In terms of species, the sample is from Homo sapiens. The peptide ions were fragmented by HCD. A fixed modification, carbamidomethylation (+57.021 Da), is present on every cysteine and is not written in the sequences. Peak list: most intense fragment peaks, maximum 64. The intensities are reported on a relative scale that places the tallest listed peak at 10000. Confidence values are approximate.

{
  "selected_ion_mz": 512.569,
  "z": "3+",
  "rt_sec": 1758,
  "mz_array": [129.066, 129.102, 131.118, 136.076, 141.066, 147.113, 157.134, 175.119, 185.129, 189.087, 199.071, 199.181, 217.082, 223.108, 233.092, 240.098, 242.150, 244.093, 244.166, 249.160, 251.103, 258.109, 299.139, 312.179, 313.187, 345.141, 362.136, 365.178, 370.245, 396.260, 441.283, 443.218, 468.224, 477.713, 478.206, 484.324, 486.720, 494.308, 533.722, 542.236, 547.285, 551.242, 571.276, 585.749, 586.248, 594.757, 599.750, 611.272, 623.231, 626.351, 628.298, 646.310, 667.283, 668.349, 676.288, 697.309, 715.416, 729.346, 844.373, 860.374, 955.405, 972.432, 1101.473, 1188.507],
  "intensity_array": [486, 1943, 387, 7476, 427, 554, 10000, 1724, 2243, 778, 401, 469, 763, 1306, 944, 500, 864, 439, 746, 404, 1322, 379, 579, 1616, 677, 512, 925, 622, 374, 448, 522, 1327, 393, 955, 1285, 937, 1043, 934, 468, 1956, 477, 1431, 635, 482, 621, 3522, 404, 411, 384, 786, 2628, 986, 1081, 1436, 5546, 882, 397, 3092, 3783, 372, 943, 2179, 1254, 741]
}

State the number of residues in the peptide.
Residue count: 13.

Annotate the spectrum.
157.134 a2, 136.076 immonium Y, 676.288 y11 2+, 844.373 y7, 594.757 y10 2+, 729.346 y6, 628.298 y5, 185.129 b2, 972.432 y8, 542.236 y9-H2O 2+, 175.119 y1, 312.179 y2, 551.242 y9 2+, 443.218 y3, 251.103 internal-YS, 223.108 internal-YS-CO, 478.206 y8-NH3 2+, 1101.473 y9, 667.283 y11-H2O 2+, 486.720 y8 2+, 477.713 y8-H2O 2+, 233.092 internal-YS-H2O, 955.405 y8-NH3, 189.087 internal-SE-CO, 217.082 internal-SE, 1188.507 y10, 571.276 y4, 365.178 y6 2+, 586.248 y10-NH3 2+, 345.141 internal-SEQ, 240.098 internal-EQ-H2O, 585.749 y10-H2O 2+, 244.093 internal-QD, 611.272 y5-NH3, 199.071 internal-SE-H2O, 258.109 internal-EQ

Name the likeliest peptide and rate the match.
* AIYSEQDTGQMHR 99%

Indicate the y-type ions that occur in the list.
y1, y2, y3, y4, y5, y6, y7, y8, y9, y10 and y11.

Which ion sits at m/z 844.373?
Peak m/z 844.373 -> y7: the last 7 residues (DTGQMHR), charge 1+.

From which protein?
Pyruvate carboxylase, mitochondrial (PC, P11498), residues 65 to 77.

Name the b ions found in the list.
b2.